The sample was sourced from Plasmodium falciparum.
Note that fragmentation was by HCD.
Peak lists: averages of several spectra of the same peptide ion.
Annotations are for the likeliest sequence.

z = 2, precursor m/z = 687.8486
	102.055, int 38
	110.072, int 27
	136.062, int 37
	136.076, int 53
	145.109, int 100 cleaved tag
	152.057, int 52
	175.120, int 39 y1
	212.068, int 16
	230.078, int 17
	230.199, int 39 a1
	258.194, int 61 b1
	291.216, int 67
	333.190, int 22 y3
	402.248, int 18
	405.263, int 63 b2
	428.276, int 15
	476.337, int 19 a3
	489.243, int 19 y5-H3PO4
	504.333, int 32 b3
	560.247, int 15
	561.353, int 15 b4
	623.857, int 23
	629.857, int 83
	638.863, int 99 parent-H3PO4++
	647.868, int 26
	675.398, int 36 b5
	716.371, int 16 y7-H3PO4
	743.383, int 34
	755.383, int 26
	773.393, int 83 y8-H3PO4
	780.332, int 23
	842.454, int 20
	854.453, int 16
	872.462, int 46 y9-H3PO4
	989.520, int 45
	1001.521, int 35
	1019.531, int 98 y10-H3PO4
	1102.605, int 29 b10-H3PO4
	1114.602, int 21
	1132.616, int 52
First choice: [+144.1021]-IFVGNISS[+79.9663]SAR (prob. 55%) / [+144.1021]-IFVGNIS[+79.9663]SSAR (prob. 35%) / [+144.1021]-IFVGNISSS[+79.9663]AR (prob. 5%)